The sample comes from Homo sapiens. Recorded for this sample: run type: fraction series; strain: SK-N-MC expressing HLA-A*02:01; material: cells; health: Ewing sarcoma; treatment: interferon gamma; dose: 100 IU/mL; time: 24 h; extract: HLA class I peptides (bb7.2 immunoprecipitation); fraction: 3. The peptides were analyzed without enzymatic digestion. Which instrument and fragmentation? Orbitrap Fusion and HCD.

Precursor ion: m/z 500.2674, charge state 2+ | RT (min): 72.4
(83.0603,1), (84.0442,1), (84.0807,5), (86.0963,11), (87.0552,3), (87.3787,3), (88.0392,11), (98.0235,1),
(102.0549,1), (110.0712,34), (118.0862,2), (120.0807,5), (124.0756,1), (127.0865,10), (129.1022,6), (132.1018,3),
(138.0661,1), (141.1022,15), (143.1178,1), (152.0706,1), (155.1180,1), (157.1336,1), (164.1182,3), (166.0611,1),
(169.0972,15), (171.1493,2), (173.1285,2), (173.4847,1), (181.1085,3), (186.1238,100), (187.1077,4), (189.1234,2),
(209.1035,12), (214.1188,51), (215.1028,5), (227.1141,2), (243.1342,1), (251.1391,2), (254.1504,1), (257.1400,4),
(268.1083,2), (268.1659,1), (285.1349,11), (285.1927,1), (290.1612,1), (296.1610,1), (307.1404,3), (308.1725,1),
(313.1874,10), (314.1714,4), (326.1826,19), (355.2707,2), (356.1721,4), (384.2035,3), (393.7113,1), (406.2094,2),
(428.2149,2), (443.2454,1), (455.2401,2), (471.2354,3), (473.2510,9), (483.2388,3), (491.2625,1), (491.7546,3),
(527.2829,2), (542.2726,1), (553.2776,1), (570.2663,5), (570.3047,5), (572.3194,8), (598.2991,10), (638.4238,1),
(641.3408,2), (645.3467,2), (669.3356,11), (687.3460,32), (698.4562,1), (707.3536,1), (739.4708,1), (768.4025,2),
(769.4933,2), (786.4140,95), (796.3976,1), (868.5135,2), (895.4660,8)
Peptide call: NVVDVFHAV, confident
Monoisotopic mass: 998.5185 Da
Intensity explained: 75%
Cleavages seen: 8 of 8
From protein: Receptor-type tyrosine-protein phosphatase kappa (PTPRK, Q15262)
Residues the ladder does not order: none
Annotated peaks: a1 (87.0552), Imm-D (88.0392), Imm-H (110.0712), y1 (118.0862), Imm-F (120.0807), internal HA-28 (181.1085), a2 (186.1238), internal VD-28 (187.1077), y2 (189.1234), internal HA (209.1035), b2 (214.1188), internal VD (215.1028), internal FH-28 (257.1400), internal FH (285.1349), a3 (285.1927), b3-17 (296.1610), y3-18 (308.1725), b3 (313.1874), internal VVD (314.1714), y3 (326.1826), internal FHA (356.1721), internal VFH (384.2035), y7(2+) (393.7113), b7(2+) (406.2094), b4 (428.2149), y8(2+) (443.2454), y4-18 (455.2401), y4 (473.2510), prec-18(2+) (491.2625), prec-17(2+) (491.7546), b5 (527.2829), y5 (572.3194), y6-18 (669.3356), y6 (687.3460), y7-18 (768.4025), y7 (786.4140)
Looks chimeric with: KLLPSVTEL (2+), giving y1 (132.1018), b3 (355.2707), b6 (638.4238), y6 (645.3467), b7 (739.4708), b8 (868.5135)